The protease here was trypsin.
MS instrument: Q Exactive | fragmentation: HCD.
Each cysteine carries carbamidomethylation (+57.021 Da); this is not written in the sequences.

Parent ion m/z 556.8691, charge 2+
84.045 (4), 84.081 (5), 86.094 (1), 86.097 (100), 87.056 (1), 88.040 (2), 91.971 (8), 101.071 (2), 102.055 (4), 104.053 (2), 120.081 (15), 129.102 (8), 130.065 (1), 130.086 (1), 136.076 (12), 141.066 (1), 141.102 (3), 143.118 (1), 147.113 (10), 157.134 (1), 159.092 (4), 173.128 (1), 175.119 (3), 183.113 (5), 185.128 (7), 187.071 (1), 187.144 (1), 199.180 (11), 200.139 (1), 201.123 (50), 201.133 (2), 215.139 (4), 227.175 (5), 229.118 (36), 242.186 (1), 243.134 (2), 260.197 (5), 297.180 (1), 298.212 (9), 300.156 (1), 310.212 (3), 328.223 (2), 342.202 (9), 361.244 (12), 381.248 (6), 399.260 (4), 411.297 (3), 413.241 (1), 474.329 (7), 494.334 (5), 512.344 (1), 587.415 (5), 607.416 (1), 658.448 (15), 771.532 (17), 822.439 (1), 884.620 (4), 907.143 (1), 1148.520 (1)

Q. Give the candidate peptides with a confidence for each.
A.
1. DLIIALITLK, firm

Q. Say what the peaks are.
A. 84.081 is imm K-NH3, 86.097 is imm L/I, 88.040 is a1, 129.102 is y1-H2O, 130.086 is y1-NH3, 147.113 is y1, 157.134 is int(IA-CO), 185.128 is int(IA), 187.144 is int(IT-CO), 199.180 is int(LI-CO), 201.123 is a2, 215.139 is int(IT), 227.175 is int(LI), 229.118 is b2, 242.186 is y2-H2O, 260.197 is y2, 298.212 is int(IIA), 310.212 is int(LIT-H2O), 328.223 is int(LIT), 342.202 is b3, 361.244 is y3, 399.260 is int(ALIT), 411.297 is int(LIIA), 474.329 is y4, 587.415 is y5, 658.448 is y6, 771.532 is y7, 884.620 is y8

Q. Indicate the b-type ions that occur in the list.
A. b2 and b3.

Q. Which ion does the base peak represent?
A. m/z 86.097 is assigned as imm L/I, that is, the immonium ion of leucine or isoleucine.

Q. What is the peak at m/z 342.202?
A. Ion: b3. m/z: 342.202. Corresponds to the first 3 residues (DLI), charge 1+.